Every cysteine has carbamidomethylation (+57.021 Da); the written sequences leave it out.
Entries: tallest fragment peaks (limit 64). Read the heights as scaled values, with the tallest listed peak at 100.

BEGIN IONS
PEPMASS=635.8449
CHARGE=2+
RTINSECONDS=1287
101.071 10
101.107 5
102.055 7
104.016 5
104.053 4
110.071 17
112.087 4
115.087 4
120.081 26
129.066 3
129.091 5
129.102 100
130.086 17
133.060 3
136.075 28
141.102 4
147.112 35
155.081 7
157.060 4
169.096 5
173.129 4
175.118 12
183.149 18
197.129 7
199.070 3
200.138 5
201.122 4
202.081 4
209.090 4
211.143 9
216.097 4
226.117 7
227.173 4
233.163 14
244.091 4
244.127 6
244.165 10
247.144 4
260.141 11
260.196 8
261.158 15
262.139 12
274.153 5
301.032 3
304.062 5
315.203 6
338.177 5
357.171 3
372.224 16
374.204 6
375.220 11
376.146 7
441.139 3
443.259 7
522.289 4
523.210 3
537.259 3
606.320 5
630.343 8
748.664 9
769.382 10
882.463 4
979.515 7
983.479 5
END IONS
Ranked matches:
* KYPIYYAGPAK	confident
Share of listed intensity explained: 45%
Source protein: Fumarate hydratase (PF3D7_0927300, Q8I2N6)
Protein's organism: Plasmodium falciparum
Ions assigned:
m/z 101.107: a1
m/z 129.102: y1-18
m/z 130.086: y1-17
m/z 136.075: Y immonium
m/z 147.112: y1
m/z 200.138: y2-18
m/z 201.122: y2-17
m/z 226.117: internal AGP
m/z 274.153: b2-18
m/z 315.203: y3
m/z 372.224: y4
m/z 374.204: internal YPI
m/z 443.259: y5
m/z 606.320: y6
m/z 769.382: y7
m/z 882.463: y8
m/z 979.515: y9

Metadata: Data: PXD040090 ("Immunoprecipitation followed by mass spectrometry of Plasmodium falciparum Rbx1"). The sample originates from Plasmodium falciparum 3D7. Sample conditions: genotype: episomal PfRbx1-myc expression; treatment: Myc-Trap immunoprecipitation; extract: anti-Myc immunoprecipitate eluate. The protein sample was treated with trypsin for digestion. The measurements used Q Exactive HF as the mass spectrometer and HCD for fragmentation.